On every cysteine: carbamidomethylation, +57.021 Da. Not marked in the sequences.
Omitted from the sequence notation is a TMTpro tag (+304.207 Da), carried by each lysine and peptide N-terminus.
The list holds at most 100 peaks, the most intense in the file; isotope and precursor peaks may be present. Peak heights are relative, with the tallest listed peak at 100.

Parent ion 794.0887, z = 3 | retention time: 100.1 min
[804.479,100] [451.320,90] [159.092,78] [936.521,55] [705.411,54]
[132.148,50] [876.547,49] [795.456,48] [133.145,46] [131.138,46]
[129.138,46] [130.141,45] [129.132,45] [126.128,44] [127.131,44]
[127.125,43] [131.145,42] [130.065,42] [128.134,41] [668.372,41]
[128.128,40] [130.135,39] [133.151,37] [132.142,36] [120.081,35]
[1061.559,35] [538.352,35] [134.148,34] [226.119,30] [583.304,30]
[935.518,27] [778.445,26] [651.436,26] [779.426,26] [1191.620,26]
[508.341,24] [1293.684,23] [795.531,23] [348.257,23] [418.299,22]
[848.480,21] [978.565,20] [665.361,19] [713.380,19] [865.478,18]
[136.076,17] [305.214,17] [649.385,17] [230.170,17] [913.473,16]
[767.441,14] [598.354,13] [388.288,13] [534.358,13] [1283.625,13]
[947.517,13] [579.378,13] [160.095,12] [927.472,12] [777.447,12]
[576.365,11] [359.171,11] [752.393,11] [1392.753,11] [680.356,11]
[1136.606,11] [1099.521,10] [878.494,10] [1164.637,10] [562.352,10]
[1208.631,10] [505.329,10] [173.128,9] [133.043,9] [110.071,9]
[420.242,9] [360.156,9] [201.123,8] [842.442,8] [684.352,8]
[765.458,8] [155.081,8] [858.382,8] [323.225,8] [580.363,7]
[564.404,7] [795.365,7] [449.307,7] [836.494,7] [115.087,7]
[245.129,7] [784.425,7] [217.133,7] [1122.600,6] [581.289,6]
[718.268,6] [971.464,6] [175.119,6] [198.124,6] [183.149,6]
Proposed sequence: ISAEVMWSLFAQDM[+15.9949]K (confident)
Modified residues: oxidation on M14 | Error: -0.9 ppm | Matched intensity: 54% | Cleavages seen: 10 of 14 | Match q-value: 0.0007 | Organism: Rattus norvegicus | Residues whose order the peaks leave open: W7-S8, L9-Q12
Peak identities: 120.081: Imm-F | 126.128: tag reporter | 127.125: tag reporter | 127.131: tag reporter | 128.128: tag reporter | 128.134: tag reporter | 129.132: tag reporter | 129.138: tag reporter | 130.135: tag reporter | 130.141: tag reporter | 131.138: tag reporter | 131.145: tag reporter | 132.142: tag reporter | 132.148: tag reporter | 133.145: tag reporter | 133.151: tag reporter | 134.148: tag reporter | 159.092: Imm-W | 160.095: Imm-W 13C | 305.214: tag ion | 360.156: int. EVM | 418.299: b1 | 451.320: y1 | 505.329: b2 | 534.358: y2-CH4SO | 576.365: b3 | 598.354: y2 | 649.385: y3-CH4SO | 705.411: b4 | 713.380: y3 | 804.479: b5 | 848.480: y5-CH4SO | 935.518: b6 | 1208.631: b8
Probably co-isolated: DYPVVSIEDPFDQDDWDAWQK (4+), giving 579.378: y2 | 583.304: b2 | 680.356: b3 | 765.458: y3 | 779.426: b4 | 836.494: y4 | 878.494: b5

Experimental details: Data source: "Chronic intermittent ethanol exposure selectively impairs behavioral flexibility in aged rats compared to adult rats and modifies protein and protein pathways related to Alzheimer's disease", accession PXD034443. The sample was taken from Rattus norvegicus. Conditions of this sample: material: hippocampus; time: young adult (8 weeks old at start); tmt mix: ethanol gavage and water gavage rats; fraction: 17. Protease: trypsin. MS instrument: Q Exactive HF.